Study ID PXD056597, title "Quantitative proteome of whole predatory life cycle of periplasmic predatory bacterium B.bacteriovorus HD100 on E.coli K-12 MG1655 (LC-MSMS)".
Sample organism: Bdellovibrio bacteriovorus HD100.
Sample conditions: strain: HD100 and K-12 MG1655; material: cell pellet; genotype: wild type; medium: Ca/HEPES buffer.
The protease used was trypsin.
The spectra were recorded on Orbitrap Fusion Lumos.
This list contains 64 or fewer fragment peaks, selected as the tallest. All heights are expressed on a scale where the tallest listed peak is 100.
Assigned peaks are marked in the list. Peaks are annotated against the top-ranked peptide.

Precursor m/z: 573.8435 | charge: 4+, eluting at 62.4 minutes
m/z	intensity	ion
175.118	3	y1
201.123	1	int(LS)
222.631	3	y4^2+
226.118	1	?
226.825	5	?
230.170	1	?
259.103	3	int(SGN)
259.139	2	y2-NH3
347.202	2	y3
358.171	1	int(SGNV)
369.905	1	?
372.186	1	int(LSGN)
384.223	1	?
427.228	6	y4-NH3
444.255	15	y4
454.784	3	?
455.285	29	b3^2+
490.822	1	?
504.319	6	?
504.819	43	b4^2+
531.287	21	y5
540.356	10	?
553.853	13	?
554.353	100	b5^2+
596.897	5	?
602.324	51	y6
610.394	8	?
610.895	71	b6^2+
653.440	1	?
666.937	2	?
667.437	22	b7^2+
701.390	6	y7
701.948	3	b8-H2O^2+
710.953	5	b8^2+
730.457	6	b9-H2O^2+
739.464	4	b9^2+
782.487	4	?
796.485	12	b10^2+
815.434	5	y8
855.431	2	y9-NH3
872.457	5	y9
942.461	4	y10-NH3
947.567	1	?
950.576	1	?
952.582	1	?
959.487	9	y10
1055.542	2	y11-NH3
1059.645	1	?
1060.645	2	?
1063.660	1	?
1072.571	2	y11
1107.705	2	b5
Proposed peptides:
* [TMTpro]-K[TMTpro]GDVVILSGNVASPATR, probability 0.99
PTMs: a TMTpro tag on the N-terminus and a TMTpro tag on K1 | Molecular formula: C88[13C]14H176N24[15N]4O30 | Calculated mass: 2291.3458 Da | Organism: Bdellovibrio bacteriovorus | Precursor neutral mass: 2291.345 Da | Residues whose order the peaks leave open: K1-D3, A15-T16